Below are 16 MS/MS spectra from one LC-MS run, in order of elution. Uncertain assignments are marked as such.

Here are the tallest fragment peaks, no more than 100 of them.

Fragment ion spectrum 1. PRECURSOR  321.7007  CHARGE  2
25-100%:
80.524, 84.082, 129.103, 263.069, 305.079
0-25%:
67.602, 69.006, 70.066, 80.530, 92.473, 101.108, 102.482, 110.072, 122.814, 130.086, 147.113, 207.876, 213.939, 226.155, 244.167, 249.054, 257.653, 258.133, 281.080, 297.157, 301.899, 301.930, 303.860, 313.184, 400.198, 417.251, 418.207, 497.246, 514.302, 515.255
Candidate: KPAGAAK (less likely, 25%); or none of these (more likely than not, 75%)
Precursor neutral mass: 641.387 Da
Interpreted peaks:
- y(1)+ +K, 147.11
- y(5)+, 417.25
- y(6)+ +P, 514.30
- y(6)++, 257.65
- b(2)+ +KP, 226.16
- y(1)-H2O+, 129.10
- y(1)-NH3+, 130.09
- a(1)+, 101.11
- prec-NH3++, 313.18
- P immonium, 70.07
- K-NH3 immonium, 84.08

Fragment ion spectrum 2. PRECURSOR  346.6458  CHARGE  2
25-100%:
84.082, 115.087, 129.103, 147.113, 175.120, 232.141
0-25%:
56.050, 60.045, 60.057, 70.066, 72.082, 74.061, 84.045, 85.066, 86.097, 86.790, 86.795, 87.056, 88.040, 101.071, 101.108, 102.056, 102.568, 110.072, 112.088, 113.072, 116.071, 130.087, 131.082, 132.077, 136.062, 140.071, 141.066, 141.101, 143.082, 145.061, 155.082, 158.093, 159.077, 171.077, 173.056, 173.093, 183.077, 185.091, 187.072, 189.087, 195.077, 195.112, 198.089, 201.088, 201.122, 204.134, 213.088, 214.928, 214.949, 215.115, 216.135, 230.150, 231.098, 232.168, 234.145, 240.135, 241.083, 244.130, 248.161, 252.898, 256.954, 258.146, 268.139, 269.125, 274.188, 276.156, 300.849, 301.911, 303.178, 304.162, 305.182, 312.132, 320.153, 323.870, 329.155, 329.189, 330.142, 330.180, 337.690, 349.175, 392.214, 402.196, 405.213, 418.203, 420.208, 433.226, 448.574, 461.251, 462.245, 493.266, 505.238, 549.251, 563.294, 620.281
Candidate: not identified
Precursor neutral mass: 691.277 Da

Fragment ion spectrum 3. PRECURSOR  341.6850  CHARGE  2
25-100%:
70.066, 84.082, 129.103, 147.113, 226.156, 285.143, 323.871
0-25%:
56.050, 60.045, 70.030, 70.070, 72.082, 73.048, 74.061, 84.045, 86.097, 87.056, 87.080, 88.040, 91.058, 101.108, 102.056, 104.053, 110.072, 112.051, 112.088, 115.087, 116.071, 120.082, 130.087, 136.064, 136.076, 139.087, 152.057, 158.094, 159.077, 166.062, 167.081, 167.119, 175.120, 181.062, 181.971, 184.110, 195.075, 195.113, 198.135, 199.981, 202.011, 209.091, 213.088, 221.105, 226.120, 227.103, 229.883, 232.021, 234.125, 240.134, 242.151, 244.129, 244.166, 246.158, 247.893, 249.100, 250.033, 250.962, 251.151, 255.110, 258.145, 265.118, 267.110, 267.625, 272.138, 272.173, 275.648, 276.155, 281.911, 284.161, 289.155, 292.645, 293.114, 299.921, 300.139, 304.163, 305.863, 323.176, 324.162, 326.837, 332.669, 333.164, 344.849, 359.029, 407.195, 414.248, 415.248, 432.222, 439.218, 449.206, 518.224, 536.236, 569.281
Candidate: no reliable match
Precursor neutral mass: 681.355 Da

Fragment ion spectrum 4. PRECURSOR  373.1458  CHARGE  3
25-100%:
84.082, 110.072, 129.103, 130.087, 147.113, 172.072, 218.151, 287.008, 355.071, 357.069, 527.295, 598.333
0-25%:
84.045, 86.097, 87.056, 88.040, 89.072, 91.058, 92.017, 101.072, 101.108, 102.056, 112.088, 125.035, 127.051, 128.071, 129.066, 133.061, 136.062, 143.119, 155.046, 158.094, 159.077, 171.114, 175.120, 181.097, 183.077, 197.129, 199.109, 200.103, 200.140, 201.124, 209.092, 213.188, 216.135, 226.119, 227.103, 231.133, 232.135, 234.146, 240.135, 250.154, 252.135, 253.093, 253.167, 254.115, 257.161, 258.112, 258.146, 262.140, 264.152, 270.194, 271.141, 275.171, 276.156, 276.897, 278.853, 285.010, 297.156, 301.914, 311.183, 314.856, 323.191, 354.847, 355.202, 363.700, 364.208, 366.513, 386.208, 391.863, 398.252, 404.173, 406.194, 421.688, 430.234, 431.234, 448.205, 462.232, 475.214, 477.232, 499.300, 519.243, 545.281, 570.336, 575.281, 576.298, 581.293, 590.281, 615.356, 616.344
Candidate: no confident match
Precursor neutral mass: 1116.416 Da

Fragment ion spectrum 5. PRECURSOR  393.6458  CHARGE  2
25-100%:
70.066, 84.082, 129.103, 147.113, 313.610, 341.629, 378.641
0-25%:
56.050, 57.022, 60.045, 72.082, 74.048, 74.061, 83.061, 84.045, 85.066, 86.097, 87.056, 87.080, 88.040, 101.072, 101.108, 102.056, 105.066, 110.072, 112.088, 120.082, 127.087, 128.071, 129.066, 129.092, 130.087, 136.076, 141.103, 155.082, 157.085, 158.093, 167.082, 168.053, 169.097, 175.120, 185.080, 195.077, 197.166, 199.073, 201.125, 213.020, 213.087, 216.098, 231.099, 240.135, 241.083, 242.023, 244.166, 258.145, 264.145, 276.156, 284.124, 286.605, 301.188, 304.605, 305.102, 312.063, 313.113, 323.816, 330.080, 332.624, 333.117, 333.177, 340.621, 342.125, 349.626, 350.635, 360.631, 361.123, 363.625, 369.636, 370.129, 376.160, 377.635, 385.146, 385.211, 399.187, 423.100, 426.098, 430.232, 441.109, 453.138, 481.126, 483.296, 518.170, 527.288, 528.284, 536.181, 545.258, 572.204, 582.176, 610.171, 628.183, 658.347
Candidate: no confident match
Precursor neutral mass: 785.277 Da

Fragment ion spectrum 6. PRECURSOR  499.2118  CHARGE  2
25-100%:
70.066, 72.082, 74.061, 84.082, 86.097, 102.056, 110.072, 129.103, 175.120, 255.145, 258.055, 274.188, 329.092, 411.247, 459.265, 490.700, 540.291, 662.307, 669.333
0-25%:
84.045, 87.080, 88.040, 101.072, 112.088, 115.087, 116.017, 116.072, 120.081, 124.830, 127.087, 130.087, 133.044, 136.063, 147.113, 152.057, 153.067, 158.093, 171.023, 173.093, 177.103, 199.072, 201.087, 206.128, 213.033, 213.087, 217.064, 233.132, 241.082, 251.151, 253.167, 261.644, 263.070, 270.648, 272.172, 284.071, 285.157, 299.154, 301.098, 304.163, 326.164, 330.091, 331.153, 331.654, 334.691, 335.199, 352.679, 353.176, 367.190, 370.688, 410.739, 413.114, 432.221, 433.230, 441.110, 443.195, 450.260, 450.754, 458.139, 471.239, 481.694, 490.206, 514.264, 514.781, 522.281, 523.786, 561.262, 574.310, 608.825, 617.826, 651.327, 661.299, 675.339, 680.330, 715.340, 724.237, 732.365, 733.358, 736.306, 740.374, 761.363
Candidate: not identified
Precursor neutral mass: 996.409 Da

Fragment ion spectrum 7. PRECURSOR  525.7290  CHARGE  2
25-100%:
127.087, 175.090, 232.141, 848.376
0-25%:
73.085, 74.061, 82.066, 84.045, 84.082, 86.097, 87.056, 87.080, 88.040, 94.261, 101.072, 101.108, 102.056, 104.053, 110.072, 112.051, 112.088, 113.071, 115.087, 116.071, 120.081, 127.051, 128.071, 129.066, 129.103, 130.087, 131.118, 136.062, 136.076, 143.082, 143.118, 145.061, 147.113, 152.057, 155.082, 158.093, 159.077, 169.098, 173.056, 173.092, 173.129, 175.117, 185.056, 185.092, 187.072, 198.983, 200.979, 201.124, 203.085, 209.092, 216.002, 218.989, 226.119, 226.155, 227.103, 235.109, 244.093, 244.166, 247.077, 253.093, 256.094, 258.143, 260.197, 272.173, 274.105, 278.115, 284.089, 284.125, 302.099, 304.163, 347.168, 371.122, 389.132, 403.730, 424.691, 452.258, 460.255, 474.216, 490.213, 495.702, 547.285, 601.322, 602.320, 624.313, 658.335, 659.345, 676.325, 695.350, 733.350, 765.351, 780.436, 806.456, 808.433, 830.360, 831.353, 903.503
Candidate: no confident match
Precursor neutral mass: 1049.443 Da

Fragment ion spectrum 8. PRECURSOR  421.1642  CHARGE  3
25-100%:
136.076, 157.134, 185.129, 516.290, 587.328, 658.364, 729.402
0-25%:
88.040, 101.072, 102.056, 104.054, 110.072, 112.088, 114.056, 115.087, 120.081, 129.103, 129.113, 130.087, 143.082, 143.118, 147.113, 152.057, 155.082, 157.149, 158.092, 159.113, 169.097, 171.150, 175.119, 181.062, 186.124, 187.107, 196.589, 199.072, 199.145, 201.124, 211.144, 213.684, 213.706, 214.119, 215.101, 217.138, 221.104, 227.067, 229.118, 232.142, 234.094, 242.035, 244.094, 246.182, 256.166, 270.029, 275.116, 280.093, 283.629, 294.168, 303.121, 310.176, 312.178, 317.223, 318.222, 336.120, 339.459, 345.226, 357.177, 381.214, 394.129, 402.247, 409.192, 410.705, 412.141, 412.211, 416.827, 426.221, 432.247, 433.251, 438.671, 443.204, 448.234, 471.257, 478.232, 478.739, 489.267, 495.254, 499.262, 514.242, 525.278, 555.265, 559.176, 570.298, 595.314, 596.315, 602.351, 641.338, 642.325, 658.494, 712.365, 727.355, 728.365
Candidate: no reliable match
Precursor neutral mass: 1260.471 Da
Part of the spectrum fits: IAAANGIGR/2 at m/z 421.75, with y(1)+ 175.12, b(2)+ 185.13, y(2)+ 232.14, b(3)+ 256.17, y(3)+ 345.23, y(4)+ 402.25, y(5)+ 516.29, y(6)+ 587.33, y(7)+ 658.36, y(8)+ 729.40

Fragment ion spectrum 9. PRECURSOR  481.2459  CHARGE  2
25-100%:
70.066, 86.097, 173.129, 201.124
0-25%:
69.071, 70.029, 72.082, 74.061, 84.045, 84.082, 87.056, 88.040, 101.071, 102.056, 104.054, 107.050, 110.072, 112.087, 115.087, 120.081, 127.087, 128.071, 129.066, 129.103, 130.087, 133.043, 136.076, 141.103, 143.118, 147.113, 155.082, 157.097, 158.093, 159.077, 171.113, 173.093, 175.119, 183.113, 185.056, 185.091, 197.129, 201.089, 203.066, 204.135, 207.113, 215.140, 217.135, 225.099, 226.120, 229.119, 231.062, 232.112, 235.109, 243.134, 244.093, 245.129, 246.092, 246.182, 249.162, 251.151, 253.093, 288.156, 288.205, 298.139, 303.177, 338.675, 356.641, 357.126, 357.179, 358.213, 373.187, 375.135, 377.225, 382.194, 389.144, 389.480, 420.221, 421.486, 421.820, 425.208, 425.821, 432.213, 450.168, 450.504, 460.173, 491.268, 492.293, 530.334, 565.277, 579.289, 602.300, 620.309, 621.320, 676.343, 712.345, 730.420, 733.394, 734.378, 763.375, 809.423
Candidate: not identified
Precursor neutral mass: 960.477 Da

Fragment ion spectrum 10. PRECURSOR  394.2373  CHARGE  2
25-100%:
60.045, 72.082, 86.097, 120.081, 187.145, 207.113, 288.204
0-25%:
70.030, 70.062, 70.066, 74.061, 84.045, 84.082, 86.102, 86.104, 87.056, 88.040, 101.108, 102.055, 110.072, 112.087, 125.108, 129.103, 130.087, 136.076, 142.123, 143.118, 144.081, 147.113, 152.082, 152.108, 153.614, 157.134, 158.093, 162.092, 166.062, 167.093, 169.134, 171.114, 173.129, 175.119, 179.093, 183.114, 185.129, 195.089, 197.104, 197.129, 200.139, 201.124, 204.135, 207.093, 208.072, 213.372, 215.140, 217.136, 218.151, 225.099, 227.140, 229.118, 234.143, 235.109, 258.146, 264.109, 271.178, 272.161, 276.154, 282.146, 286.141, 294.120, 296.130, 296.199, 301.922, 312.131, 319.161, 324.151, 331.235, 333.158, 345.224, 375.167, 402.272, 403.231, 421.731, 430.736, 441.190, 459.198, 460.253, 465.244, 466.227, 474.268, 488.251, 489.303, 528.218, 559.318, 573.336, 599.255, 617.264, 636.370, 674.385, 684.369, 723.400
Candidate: LTVADIR (highly likely, 95%)
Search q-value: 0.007
Precursor neutral mass: 786.460 Da
Interpreted peaks:
- y(1)+ +R, 175.12
- y(2)+ +I, 288.20
- y(3)+ +D, 403.23
- y(4)+ +A, 474.27
- y(5)+ +V, 573.34
- y(6)+ +T, 674.39
- b(2)+ +LT, 215.14
- y(1)-NH3+, 158.09
- y(2)-NH3+, 271.18
- b(2)-H2O+, 197.13
- b(3)-H2O+, 296.20
- a(2)+, 187.15
- int. TVA, 272.16
- int. VAD, 286.14
- V immonium, 72.08
- T immonium, 74.06
- L/I immonium, 86.10
- D immonium, 88.04
- R-NH3 immonium, 112.09
Probably co-isolated: SFSHSFSALAK/3 at m/z 394.54, with y(1)+ 147.11, y(2)+ 218.15, b(2)+ 235.11, y(3)+ 331.24, y(4)+ 402.27, b(4)+ 459.20, y(5)+ 489.30, y(6)+ 636.37, y(7)+ 723.40

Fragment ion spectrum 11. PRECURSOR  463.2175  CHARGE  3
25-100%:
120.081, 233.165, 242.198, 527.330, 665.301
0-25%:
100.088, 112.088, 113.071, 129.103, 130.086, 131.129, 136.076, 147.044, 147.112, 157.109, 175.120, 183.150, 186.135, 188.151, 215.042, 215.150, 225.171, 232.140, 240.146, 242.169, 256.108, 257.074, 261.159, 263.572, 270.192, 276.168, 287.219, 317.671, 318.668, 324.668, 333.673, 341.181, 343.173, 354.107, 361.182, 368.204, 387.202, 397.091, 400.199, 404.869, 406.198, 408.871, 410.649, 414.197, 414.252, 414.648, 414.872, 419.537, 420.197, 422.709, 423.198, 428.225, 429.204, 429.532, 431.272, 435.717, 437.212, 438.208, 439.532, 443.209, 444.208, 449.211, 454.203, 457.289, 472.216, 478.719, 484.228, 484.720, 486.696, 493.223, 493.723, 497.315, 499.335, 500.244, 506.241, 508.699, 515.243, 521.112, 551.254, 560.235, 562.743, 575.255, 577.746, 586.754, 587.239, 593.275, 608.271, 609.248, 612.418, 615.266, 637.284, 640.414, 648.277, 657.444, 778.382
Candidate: no confident match
Precursor neutral mass: 1386.631 Da

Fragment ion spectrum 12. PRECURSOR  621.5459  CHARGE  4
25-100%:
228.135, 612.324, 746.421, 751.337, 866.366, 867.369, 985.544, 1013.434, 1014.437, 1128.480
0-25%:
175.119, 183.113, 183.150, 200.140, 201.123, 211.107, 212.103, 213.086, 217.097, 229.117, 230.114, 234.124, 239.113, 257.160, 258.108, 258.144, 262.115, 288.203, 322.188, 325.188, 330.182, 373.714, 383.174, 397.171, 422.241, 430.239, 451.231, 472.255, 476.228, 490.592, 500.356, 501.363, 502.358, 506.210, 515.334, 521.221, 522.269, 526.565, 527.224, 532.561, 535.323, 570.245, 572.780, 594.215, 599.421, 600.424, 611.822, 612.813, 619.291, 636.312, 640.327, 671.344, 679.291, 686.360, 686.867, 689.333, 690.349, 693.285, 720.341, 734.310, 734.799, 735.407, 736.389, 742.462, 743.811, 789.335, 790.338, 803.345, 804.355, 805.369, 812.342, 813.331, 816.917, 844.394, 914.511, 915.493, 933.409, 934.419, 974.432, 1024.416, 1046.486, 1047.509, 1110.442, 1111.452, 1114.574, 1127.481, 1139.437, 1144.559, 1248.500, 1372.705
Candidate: no peptide assigned
Precursor neutral mass: 2482.154 Da

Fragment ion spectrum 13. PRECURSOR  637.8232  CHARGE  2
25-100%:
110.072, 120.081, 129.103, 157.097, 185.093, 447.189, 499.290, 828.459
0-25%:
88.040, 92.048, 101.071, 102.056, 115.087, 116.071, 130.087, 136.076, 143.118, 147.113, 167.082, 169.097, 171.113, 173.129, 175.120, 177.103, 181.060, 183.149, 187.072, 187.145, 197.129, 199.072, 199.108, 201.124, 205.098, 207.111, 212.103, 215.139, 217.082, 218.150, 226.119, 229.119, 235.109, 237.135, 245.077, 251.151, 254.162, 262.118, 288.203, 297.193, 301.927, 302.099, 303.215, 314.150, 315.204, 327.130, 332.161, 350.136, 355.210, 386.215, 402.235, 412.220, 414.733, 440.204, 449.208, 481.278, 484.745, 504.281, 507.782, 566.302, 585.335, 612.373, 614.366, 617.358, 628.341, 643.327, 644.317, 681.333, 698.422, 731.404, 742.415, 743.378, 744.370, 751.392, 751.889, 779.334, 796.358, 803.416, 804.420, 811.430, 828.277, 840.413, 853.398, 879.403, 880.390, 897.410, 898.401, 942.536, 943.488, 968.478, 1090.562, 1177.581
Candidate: unidentified
Precursor neutral mass: 1273.632 Da
Part of the spectrum fits: RPTPNDDTLDEGVGLVHSNIATEHIPSPAK/5 at m/z 636.92, with y(1)+ 147.11, y(2)+ 218.15, b(2)+ 254.16, y(3)+ 315.20, b(3)+ 355.21, y(4)+ 402.24, y(5)+ 499.29, b(5)+ 566.30, y(6)+ 612.37, b(6)+ 681.33, b(7)+ 796.36, b(8)+ 897.41

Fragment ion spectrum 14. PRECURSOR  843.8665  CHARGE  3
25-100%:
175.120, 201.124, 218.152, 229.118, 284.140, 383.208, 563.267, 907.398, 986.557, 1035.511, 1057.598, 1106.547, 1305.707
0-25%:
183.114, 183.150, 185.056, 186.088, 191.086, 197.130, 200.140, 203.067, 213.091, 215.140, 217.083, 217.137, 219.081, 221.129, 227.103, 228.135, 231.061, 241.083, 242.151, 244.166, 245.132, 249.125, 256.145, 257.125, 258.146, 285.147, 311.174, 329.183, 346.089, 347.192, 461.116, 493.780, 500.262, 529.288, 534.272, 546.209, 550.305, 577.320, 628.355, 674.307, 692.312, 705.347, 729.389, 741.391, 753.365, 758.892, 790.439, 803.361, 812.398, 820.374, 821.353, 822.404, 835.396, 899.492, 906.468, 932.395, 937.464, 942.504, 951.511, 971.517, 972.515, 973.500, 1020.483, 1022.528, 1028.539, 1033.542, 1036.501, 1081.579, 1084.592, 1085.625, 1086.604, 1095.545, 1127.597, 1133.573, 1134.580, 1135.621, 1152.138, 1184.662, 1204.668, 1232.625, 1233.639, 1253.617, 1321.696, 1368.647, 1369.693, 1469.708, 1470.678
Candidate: no reliable match
Precursor neutral mass: 2528.578 Da

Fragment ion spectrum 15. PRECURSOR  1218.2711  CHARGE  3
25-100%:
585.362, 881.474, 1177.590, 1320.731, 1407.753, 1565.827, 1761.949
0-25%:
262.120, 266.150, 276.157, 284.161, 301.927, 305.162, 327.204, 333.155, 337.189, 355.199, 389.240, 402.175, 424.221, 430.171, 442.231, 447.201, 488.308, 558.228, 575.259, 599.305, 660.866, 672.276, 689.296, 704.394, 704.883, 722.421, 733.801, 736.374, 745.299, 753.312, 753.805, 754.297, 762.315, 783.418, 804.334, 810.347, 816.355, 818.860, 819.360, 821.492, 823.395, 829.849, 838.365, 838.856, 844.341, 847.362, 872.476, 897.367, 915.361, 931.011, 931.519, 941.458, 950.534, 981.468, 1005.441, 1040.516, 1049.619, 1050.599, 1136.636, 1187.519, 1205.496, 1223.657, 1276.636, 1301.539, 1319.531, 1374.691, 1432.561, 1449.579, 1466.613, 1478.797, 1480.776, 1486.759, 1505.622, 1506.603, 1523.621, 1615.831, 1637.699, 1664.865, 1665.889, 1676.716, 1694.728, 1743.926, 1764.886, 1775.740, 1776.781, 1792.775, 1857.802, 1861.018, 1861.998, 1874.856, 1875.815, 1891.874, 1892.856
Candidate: no reliable match
Precursor neutral mass: 3651.791 Da

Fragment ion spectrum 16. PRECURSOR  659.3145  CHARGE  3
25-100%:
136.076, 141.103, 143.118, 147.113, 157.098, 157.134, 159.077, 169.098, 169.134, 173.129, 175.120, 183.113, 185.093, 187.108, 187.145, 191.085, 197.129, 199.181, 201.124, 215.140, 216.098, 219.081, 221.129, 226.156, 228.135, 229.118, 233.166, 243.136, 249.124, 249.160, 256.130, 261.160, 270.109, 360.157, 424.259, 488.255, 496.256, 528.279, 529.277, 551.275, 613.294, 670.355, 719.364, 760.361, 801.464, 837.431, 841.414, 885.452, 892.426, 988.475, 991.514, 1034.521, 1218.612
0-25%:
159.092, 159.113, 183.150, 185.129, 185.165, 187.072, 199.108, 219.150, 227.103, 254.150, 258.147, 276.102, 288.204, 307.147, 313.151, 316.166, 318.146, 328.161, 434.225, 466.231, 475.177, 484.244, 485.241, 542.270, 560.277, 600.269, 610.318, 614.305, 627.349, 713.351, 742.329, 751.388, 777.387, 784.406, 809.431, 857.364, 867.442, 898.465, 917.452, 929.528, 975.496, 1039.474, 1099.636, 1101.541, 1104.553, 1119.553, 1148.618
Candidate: none found
Precursor neutral mass: 1974.922 Da

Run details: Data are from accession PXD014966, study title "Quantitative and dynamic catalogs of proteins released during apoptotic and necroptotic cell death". The sample originates from Homo sapiens. Conditions of this sample: time: 7 h; method: label-free. Proteolysis was carried out with trypsin. The fragmentation method was HCD.